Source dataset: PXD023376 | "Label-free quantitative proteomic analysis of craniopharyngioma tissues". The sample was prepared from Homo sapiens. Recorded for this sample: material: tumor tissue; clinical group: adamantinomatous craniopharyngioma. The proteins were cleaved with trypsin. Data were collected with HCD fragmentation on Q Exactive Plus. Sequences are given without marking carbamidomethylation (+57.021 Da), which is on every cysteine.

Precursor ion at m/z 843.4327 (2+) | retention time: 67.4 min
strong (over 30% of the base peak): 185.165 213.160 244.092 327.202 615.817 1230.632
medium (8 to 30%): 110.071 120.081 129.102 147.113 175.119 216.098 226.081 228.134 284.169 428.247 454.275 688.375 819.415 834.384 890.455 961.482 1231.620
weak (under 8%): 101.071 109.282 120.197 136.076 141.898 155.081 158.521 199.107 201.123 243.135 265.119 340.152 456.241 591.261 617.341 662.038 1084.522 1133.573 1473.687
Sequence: VINEPTAAAMAYGLHK
Confidence: 0.90
Other possibilities: nothing close
PTMs: none
Monoisotopic mass: 1684.8607 Da
Error: -5.8 ppm
Bonds covered: 12 of 15
Measured neutral mass: 1684.851 Da
Residues the ladder does not order: V1-I2, T6-A7, G13-L14
Fragment matches:
y12: 1230.632
a2: 185.165
int. NE: 244.092
b3: 327.202
y12²⁺: 615.817
b2: 213.160
y9: 961.482
Imm-H: 110.071
y2: 284.169
y4: 454.275
int. NE-H2O: 226.081
int. NE-CO: 216.098
a4: 428.247
y7: 819.415
y8: 890.455
y6: 688.375
y1-H2O: 129.102
y1: 147.113
int. IN: 228.134
y14: 1473.687
y5: 617.341
int. PT: 199.107
y11: 1133.573
Imm-Y: 136.076
b4: 456.241